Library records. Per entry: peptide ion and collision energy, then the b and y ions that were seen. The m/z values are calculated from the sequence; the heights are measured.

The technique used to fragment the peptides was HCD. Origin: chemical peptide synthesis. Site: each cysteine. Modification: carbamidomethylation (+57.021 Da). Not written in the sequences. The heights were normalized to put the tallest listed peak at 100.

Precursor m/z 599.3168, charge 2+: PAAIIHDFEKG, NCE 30
169.097=64 = b2
204.134=37 = y2
240.134=100 = b3
333.177=7 = y3
353.218=50 = b4
359.698=6 = b7^2+
366.669=3 = y6^2+
423.211=4 = y7^2+
433.232=2 = b8^2+
466.302=15 = b5
479.753=5 = y8^2+
480.245=18 = y4
497.753=12 = b9^2+
515.272=28 = y9^2+
550.790=20 = y10^2+
561.801=22 = b10^2+
595.272=22 = y5
603.361=13 = b6
718.388=13 = b7
732.331=54 = y6
845.415=49 = y7
865.457=10 = b8
958.499=22 = y8
994.499=27 = b9
1029.536=43 = y9
1100.573=24 = y10

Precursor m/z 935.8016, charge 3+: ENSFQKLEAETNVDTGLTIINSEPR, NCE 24
272.172=31 = y2
401.214=8 = y3
488.246=15 = y4
602.289=46 = y5
696.326=15 = b12^2+
715.373=77 = y6
745.860=38 = b13^2+
803.373=8 = b14^2+
828.457=46 = y7
847.431=15 = b7
853.897=15 = b15^2+
882.408=15 = b16^2+
929.505=100 = y8
938.950=15 = b17^2+
976.473=15 = b8
989.474=23 = b18^2+
1042.589=23 = y9
1047.510=8 = b9
1099.611=46 = y10
1102.558=8 = b20^2+
1159.579=8 = b21^2+
1176.553=15 = b10
1200.658=23 = y11
1315.685=54 = y12

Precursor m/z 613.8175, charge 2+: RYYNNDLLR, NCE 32
175.119=88 = y1
401.287=60 = y3
413.678=8 = b6^2+
516.314=4 = y4
597.278=8 = b4
744.400=8 = y6
826.348=100 = b6
907.463=20 = y7
939.432=36 = b7
1052.516=24 = b8
1070.526=36 = y8

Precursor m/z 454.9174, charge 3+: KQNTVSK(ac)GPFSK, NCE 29
147.113=17 = y1
234.145=19 = y2
236.629=2 = b4^2+
239.637=6 = y4^2+
257.161=2 = b2
268.147=5 = y5^2+
329.680=2 = b6^2+
353.200=10 = y6^2+
371.204=8 = b3
381.213=8 = y3
396.716=9 = y7^2+
443.243=3 = b8^2+
472.251=60 = b4
478.266=28 = y4
535.287=83 = y5
571.320=17 = b5
617.825=4 = y11^2+
658.352=10 = b6
705.393=23 = y6
792.425=100 = y7

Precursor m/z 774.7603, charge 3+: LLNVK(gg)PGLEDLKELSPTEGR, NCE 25
227.175=9 = b2
232.140=2 = y2
341.218=13 = b3
440.287=6 = b4
508.772=3 = y9^2+
559.283=6 = y5
565.314=9 = y10^2+
646.315=8 = y6
682.425=22 = b5
687.349=2 = y12^2+
759.400=5 = y7
772.402=3 = y14^2+
782.441=9 = b13^2+
820.928=100 = y15^2+
838.983=3 = b14^2+
882.499=4 = b15^2+
888.442=8 = y8
941.997=38 = y16^2+
991.531=12 = y17^2+
1016.537=2 = y9
1048.553=20 = y18^2+
1074.581=2 = b19^2+
1193.652=2 = b10
1306.737=2 = b11
1640.849=2 = y15

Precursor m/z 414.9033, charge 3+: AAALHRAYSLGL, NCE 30
132.102=100 = y1
143.081=30 = b2
189.123=64 = y2
214.119=40 = b3
302.207=10 = y3
310.685=15 = b6^2+
327.203=6 = b4
346.204=23 = b7^2+
427.735=34 = b8^2+
471.251=85 = b9^2+
527.793=5 = b10^2+
556.304=31 = b11^2+
586.333=4 = y11^2+
620.363=8 = b6
691.400=8 = b7
854.463=6 = b8
941.495=18 = b9

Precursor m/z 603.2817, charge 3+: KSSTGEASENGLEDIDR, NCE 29
175.119=13 = y1
290.146=12 = y2
303.166=1 = b3
374.677=2 = b8^2+
380.695=2 = y6^2+
403.230=20 = y3
404.214=1 = b4
461.235=1 = b5
466.228=1 = y8^2+
496.220=2 = b10^2+
518.257=43 = y4
524.731=18 = b11^2+
590.278=12 = b6
647.299=100 = y5
661.315=20 = b7
748.347=12 = b8
760.384=16 = y6
817.405=26 = y7
877.390=16 = b9
931.448=17 = y8
991.433=5 = b10
1048.454=23 = b11
1060.491=2 = y9
1161.538=1 = b12

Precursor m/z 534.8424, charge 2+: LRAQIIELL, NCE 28
132.102=22 = y1
245.186=30 = y2
291.690=3 = b5^2+
348.232=10 = b6^2+
374.229=3 = y3
412.753=17 = b7^2+
469.288=8 = b4
582.372=26 = b5
695.456=29 = b6
824.499=100 = b7
937.583=23 = b8

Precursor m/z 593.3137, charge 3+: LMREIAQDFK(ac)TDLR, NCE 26
175.119=9 = y1
201.120=2 = b3^2+
288.203=22 = y2
337.695=15 = y5^2+
403.230=19 = y3
411.229=23 = y6^2+
421.731=8 = b7^2+
468.743=7 = y7^2+
479.245=32 = b8^2+
504.278=100 = y4
530.276=13 = b4
552.779=2 = b9^2+
637.832=2 = b10^2+
643.360=22 = b5
674.383=89 = y5
714.397=37 = b6
767.405=12 = y12^2+
821.452=32 = y6
832.925=9 = y13^2+
842.455=22 = b7
936.479=41 = y7
957.482=51 = b8
1104.551=19 = b9

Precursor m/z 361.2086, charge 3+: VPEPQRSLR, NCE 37
175.119=27 = y1
197.128=3 = b2
266.172=1 = y4^2+
288.203=3 = y2
326.171=1 = b3
330.201=4 = y5^2+
375.235=11 = y3
378.727=100 = y6^2+
443.249=15 = y7^2+
491.775=17 = y8^2+
756.448=4 = y6

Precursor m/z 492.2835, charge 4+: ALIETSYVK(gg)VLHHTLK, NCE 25
147.113=4 = y1
185.128=23 = b2
260.197=3 = y2
298.213=3 = b3
361.245=2 = y3
374.727=1 = y6^2+
396.912=2 = y9^3+
424.261=2 = y7^2+
427.255=1 = b4
451.266=5 = y10^3+
480.277=4 = y11^3+
498.303=3 = y4
513.960=6 = y12^3+
545.330=25 = y8^2+
556.974=4 = y13^3+
594.668=28 = y14^3+
594.864=23 = y9^2+
615.335=2 = b6
632.363=2 = y15^3+
635.362=4 = y5
676.396=15 = y10^2+
719.912=22 = y11^2+
748.446=4 = y6
770.436=100 = y12^2+
834.957=56 = y13^2+
847.515=3 = y7
891.499=2 = y14^2+
1089.653=2 = y8